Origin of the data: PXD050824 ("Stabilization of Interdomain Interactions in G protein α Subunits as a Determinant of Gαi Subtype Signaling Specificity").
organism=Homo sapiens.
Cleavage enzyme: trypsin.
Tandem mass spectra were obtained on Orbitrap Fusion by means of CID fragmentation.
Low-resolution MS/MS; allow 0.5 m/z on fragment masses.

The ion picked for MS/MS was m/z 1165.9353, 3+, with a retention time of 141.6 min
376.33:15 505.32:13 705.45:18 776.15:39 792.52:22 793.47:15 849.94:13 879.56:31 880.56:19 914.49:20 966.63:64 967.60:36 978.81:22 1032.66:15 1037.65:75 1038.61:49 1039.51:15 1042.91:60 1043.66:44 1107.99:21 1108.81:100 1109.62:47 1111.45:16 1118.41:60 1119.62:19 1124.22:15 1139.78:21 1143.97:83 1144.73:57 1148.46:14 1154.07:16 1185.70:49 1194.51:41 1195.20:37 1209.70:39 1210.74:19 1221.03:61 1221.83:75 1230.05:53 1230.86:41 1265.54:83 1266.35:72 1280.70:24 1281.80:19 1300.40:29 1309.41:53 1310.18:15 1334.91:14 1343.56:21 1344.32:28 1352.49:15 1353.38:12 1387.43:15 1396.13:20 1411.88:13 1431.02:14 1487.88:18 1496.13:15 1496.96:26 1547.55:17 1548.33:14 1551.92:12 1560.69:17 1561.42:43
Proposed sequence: no reliable match
Observed mass: 3494.784 Da